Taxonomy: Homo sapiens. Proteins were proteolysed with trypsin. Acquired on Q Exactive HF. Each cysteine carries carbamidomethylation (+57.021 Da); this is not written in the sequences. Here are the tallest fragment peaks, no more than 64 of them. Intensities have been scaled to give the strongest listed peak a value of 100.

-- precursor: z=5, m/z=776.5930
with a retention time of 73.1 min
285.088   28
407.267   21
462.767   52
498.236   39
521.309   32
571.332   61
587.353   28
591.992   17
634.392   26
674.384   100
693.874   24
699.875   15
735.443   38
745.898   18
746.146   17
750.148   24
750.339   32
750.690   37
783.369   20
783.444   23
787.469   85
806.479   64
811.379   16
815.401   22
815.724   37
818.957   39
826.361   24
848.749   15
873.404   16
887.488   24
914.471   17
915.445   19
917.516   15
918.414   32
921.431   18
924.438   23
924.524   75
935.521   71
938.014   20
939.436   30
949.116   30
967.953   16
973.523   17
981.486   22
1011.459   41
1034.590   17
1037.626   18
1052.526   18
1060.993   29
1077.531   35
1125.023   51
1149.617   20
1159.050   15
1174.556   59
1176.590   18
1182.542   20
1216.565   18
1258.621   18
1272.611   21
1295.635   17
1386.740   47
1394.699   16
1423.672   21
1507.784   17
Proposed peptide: VQWPPRELCSACHNERLDVPVWDVEATLNFLK
Match probability: 0.90
Not ruled out: nothing close
Formula: C173H264N48O50S2
Calculated monoisotopic mass: 3877.9032 Da
Mass error: +6.5 ppm
Matched intensity: 31%
Protein: Sulfhydryl oxidase 1 (QSOX1, O00391)
Residues: 501-532
Species: Homo sapiens
Ions assigned: 407.267 -> y3, 498.236 -> int(PVWD), 521.309 -> y4, 634.392 -> y5, 735.443 -> y6, 783.369 -> b19^3+, 806.479 -> y7, 811.379 -> b13^2+, 815.724 -> b20^3+, 848.749 -> b21^3+, 917.516 -> y8-18, 935.521 -> y8, 949.116 -> b23^3+, 1034.590 -> y9, 1125.023 -> b18^2+, 1149.617 -> y10, 1174.556 -> b19^2+, 1272.611 -> b21^2+